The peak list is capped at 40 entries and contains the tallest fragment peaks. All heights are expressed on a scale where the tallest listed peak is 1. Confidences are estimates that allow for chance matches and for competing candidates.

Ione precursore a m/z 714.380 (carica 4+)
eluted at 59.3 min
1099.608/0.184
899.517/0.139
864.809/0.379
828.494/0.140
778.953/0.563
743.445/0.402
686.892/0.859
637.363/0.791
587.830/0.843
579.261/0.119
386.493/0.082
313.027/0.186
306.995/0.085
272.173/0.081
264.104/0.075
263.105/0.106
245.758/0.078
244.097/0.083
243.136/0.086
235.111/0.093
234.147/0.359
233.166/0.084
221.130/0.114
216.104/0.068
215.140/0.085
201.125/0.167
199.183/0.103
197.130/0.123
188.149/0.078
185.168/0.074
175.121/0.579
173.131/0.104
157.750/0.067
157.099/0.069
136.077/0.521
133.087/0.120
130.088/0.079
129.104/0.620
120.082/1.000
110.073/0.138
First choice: FDSSYDRNTLVAIVVGVGRLITGMDR
Confidence: fairly high
Alternative assignments: nothing close
Mods: none | Molecular formula: C124H204N36O39S | Monoisotopic mass: 2853.4807 Da | Backbone bonds with an ion: 9 of 25 | Neutral mass: 2853.491 Da
Ions assigned: 120.082 -> imm. F; 129.104 -> int(VG-CO); 136.077 -> imm. Y; 157.099 -> int(VG); 175.121 -> y1; 197.130 -> int(TL-H2O); 215.140 -> int(TL); 235.111 -> a2; 263.105 -> b2; 579.261 -> y5; 587.830 -> y11(2+); 637.363 -> y12(2+); 686.892 -> y13(2+); 743.445 -> y14(2+); 778.953 -> y15(2+); 828.494 -> y16(2+); 864.809 -> y24(3+); 1099.608 -> y10-H2O

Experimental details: Organism(s): Homo sapiens. Proteins were subjected to digestion with trypsin. MS2 fragmentation method: HCD.